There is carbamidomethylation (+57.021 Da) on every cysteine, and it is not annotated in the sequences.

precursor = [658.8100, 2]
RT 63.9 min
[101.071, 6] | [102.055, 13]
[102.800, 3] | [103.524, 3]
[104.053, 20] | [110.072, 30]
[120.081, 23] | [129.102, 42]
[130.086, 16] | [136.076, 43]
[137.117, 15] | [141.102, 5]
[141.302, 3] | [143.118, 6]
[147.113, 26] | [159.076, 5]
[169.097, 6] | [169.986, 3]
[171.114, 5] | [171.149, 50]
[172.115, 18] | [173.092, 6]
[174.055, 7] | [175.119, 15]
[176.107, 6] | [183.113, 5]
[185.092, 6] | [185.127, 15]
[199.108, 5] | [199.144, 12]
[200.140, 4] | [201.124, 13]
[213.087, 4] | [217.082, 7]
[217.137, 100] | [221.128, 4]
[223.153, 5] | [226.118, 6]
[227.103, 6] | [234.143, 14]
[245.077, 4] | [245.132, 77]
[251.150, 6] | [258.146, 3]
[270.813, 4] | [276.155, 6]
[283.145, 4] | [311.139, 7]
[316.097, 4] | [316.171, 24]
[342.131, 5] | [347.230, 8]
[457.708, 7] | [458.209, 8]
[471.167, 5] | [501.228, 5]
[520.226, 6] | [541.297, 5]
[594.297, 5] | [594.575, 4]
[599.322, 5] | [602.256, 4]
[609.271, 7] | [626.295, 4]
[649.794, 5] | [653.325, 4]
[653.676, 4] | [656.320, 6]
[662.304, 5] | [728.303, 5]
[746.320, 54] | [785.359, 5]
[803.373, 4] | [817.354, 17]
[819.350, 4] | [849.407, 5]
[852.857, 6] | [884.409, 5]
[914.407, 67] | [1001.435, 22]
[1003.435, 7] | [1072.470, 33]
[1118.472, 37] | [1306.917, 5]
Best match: MLASPAPEDEEK 0.90
PTMs: none | Error: +6.7 ppm | Intensity explained: 56% | Source protein: TBC1 domain family member 16 (TBC1D16, Q8TBP0) | Organism: Homo sapiens | Measured neutral mass: 1315.605 Da | Stretches of unproven order: M1-L2, P7-E8, D9-E10
Ion assignments: a2 at 217.137 | b2 at 245.132 | y8 at 914.407 | y6 at 746.320 | y1-H2O at 129.102 | y10 at 1072.470 | y1 at 147.113 | b3 at 316.171 | y9 at 1001.435 | immonium M at 104.053 | y7 at 817.354 | y1-NH3 at 130.086 | int. LA at 185.127 | immonium E at 102.055 | y8^2 M+1 at 458.209 | y8^2 at 457.708 | int. ED-CO at 217.082 | int. PE at 227.103 | y4 at 520.226 | y2 at 276.155 | int. SP at 185.092 | int. PA at 169.097 | int. PE-CO at 199.108 | int. PA-CO at 141.102 | precursor-H2O^2 at 649.794 | y9^2 at 501.228 | int. AS at 159.076 | int. PED at 342.131 | y6-H2O at 728.303 | int. ED at 245.077 | y2-H2O at 258.146

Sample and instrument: The biological source of the sample is Homo sapiens. Sample conditions: material: prostate tissue, FFPE radical prostatectomy; method: Super-SILAC spike-in standard, Q Exactive; extract: whole cell protein extract, FASP digest, SAX fractionation. Proteins were cut into peptides with trypsin. Precursors were fragmented using HCD.